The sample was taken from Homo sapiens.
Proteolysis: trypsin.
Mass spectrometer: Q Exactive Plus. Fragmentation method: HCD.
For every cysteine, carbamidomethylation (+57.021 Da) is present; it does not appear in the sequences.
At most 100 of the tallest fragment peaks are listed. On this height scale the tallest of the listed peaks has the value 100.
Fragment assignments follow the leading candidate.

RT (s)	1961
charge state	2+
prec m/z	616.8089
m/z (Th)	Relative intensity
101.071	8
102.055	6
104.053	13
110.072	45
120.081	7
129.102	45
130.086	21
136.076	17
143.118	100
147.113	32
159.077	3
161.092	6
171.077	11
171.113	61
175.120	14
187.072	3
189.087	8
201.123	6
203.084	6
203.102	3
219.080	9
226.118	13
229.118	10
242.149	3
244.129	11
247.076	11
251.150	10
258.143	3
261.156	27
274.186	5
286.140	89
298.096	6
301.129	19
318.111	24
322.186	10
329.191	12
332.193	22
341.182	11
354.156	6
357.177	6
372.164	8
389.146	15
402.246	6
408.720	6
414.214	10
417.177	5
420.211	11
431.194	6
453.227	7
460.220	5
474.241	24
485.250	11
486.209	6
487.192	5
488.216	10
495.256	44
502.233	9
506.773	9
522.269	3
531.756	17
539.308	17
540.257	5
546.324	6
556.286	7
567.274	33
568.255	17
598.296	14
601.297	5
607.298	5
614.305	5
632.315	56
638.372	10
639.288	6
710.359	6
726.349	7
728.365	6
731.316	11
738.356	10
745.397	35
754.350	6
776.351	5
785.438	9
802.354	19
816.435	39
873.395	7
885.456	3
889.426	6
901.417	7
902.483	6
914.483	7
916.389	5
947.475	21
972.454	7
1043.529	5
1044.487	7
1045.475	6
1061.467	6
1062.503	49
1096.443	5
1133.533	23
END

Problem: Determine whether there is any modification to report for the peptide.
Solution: The answer is no.

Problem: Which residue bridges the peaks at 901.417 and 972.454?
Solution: The gap comes to 71.037. The residue that fits is alanine (A), residue mass 71.037.

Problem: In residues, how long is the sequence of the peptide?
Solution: Its length is 11 residues.

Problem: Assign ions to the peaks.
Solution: 143.118 a2+; 286.140 b3+; 171.113 b2+; 632.315 y5+; 1062.503 y9+; 129.102 y1-H2O+; 110.072 imm H; 495.256 y4+; 816.435 y7+; 745.397 y6+; 567.274 y10++; 147.113 y1+; 261.156 y2+; 318.111 internal ADM; 474.241 y8++; 1133.533 y10+; 332.193 y3+; 130.086 y1-NH3+; 947.475 y8+; 301.129 internal HY; 136.076 imm Y; 531.756 y9++; 389.146 internal ADMA; 104.053 imm M; 247.076 internal DM; 485.250 internal ALHY; 244.129 y2-NH3+; 488.216 b5+; 251.150 internal LH; 414.214 internal LHY; 738.356 b7+; 322.186 internal ALH; 219.080 internal DM-CO; 372.164 internal HYA; 901.417 b8+; 1044.487 y9-H2O+; 972.454 b9+; 453.227 internal MALH; 203.084 internal MA; 486.209 internal HYAN; 1045.475 y9-NH3+; 728.365 y6-NH3+; 408.720 y7++; 431.194 internal DMAL; 460.220 a5+; 601.297 b6+; 417.177 b4+; 258.143 a3+; 159.077 internal AD-CO; 187.072 internal AD

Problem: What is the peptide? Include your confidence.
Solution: VADMALHYANK (confidence 0.99)

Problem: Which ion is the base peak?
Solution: Ion a2+ is the peak at m/z 143.118: the first 2 residues (VA), charge 1+, minus CO.

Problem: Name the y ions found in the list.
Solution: y1, y2, y3, y4, y5, y6, y7, y8, y9 and y10.